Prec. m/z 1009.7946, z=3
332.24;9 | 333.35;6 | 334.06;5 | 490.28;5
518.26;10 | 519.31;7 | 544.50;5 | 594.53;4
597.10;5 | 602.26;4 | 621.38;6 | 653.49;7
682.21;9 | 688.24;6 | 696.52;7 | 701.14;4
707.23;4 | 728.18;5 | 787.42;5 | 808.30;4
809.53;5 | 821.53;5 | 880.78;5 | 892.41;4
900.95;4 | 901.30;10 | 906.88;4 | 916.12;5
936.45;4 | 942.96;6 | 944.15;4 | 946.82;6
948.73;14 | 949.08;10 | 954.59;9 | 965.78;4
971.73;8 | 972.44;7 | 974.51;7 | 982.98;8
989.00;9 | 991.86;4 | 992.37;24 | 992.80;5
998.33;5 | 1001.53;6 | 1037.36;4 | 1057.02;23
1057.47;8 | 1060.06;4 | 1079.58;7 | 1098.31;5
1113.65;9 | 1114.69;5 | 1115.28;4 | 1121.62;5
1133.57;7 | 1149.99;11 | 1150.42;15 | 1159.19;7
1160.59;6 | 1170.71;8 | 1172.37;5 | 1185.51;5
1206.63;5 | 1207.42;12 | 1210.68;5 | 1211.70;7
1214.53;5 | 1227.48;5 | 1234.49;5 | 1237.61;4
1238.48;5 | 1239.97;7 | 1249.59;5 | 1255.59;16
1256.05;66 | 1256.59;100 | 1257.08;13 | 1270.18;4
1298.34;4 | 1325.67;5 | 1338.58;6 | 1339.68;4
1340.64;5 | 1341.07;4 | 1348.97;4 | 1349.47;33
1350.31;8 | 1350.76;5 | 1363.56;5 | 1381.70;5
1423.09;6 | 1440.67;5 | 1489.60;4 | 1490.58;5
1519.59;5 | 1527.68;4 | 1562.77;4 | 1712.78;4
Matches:
  ALM[Oxidation]WPDGQGC[Carbamidomethyl]DQIVDDGGDATLLLHEGK | 0.99
Mods: oxidation on M3 and carbamidomethylation on C10
Formula: C128H199N35O46S2
Mass error: -4.3 ppm
Explained intensity: 24%
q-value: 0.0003
Precursor neutral mass: 3026.362 Da
Labelled peaks:
696.52,y6
809.53,y7
1210.68,y12
1325.67,y13
1440.67,y14
1057.02,y20^2
1149.99,y22^2
1207.42,y23^2
1256.05,y24^2
332.24,b3
518.26,b4
787.42,b7
972.44,b9
1079.58,y10-NH3
954.59,b9-H2O
948.73,y18^2 or y26^3

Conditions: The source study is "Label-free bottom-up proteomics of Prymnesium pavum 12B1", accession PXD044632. The sample is from Prymnesium parvum. The sample: strain: 12B1; material: lyophilized cell pellet; extract: tryptic peptides (urea/SDS lysate). Enzyme used for proteolysis: trypsin. Instrument = Orbitrap Fusion; fragmentation = CID. Expect fragment mass errors of up to 0.5 m/z.